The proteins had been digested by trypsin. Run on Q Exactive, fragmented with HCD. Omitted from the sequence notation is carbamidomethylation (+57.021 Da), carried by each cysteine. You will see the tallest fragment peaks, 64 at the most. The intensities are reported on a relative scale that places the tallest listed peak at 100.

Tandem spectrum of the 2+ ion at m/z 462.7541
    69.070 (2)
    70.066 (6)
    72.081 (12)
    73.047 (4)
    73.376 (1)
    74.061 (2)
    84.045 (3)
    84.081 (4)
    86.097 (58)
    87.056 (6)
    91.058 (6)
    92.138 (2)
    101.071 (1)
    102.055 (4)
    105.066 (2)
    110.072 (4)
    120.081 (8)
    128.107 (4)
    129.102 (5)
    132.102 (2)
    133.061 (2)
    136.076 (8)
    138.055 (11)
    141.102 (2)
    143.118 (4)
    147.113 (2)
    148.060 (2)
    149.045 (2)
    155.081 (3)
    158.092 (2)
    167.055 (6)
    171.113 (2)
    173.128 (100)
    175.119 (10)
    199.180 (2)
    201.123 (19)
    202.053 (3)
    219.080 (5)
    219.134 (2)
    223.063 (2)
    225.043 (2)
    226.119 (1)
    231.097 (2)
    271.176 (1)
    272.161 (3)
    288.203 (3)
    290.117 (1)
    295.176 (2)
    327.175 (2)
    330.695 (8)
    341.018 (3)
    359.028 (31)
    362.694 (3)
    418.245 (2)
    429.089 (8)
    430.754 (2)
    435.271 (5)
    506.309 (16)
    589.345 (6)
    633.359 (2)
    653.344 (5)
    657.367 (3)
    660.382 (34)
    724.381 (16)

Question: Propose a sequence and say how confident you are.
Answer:
#1 SIAM(ox)AFLR - 99%

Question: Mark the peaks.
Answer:
175.12	y1
288.20	y2
435.27	y3
506.31	y4
653.34	y5
327.18	y5(2+)
724.38	y6
362.69	y6(2+)
201.12	b2
272.16	b3
158.09	y1-NH3
271.18	y2-NH3
418.25	y3-NH3
589.35	y5-CH4SO
295.18	y5-CH4SO(2+)
660.38	y6-CH4SO
330.70	y6-CH4SO(2+)
173.13	a2
430.75	precursor-CH4SO(2+)
219.08	internal AM(ox)
290.12	internal AM(ox)A
86.10	immonium L/I
120.08	immonium F

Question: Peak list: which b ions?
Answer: b2 and b3.